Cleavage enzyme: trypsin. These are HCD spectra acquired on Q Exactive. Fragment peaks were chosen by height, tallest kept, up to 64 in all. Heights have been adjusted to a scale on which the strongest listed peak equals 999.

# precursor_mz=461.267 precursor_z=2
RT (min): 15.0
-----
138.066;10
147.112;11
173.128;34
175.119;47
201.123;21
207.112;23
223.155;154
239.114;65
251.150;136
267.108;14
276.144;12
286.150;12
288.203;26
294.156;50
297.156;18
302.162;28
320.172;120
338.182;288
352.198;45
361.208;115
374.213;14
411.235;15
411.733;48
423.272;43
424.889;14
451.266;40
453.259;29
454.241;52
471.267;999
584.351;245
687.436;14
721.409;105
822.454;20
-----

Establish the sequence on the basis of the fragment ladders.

The precursor at m/z 461.267 with charge 2+ has a neutral mass of 920.519 Da.

In the y series, reading runs from the C-terminus and begins at water plus a proton (19.018):
y1 175.119: +156.101 = R
y 374.213: +199.094 = maybe A + Q; order not shown
y 471.267: +97.054 = P
y 584.351: +113.084 = L/I
y 721.409: +137.058 = H
y 822.454: +101.045 = T
The gap from the last y ion to the whole peptide (MH+) is 99.07, which corresponds to V

b-ion ladder, read starting at the N-terminus, from a single proton (1.007):
b2 201.123: +200.116 = maybe L/I + S, or T + V; order not shown
b3 338.182: +137.059 = H
b4 451.266: +113.084 = L/I

From these steps alone: VTHLP{199.094}R. I and L are not distinguished.

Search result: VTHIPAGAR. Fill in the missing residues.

199.094: AGA, 199.096 by calculation
Its calculated mass is 920.519 Da, and the precursor gives 920.519.

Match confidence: 99%
Ions assigned: 175.119 (y1 +R) | 374.213 (y4 +AGA) | 471.267 (y5 +P) | 584.351 (y6 +I) | 721.409 (y7 +H) | 361.208 (y7(2+)) | 822.454 (y8 +T) | 411.733 (y8(2+)) | 201.123 (b2 +VT) | 338.182 (b3 +H) | 451.266 (b4 +I) | 286.150 (y3-NH3) | 454.241 (y5-NH3) | 320.172 (b3-H2O) | 173.128 (a2) | 423.272 (a4) | 223.155 (internal HI-CO) | 239.114 (internal TH) | 251.150 (internal HI) | 297.156 (internal PAGA) | 352.198 (internal THI)